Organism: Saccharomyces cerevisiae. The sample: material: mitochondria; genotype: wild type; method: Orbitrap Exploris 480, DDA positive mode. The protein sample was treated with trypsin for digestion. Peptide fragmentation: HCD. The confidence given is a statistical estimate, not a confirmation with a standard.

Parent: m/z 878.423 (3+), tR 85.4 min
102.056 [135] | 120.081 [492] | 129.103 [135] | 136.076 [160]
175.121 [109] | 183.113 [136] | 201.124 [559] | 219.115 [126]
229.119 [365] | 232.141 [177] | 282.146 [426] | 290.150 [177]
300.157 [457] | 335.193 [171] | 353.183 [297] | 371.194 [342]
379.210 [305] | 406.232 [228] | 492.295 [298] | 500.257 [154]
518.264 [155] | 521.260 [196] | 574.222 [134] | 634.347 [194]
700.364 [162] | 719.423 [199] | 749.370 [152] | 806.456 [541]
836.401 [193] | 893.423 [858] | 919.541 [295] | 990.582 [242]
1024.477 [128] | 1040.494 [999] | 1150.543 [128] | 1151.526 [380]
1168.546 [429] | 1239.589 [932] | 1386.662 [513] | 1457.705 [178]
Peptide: EVTDM[+15.9949]LYGVGSGSDSEALSNIIFGR (prob. 90%)
Modifications: oxidation on M5
Chemical formula: C112H177N29O42S
Monoisotopic mass: 2632.2327 Da
Intensity explained: 34%
Bonds covered: 10 of 24
Source protein: Tyrosine--tRNA ligase, mitochondrial (MSY1, P48527)
Species: Saccharomyces cerevisiae
Neutral mass: 2632.247 Da
Stretches of unproven order: E1-V2, T3-V9, G10-E16, N20-I21
Explained peaks: 175.121 = y_1; 232.141 = y_2; 379.210 = y_3; 492.295 = y_4; 719.423 = y_6; 806.456 = y_7; 919.541 = y_8; 990.582 = y_9; 229.119 = b_2; 1024.477 = b_9; 574.222 = b_5-H2O; 102.056 = a_1; 201.124 = a_2; 120.081 = Imm-F; 136.076 = Imm-Y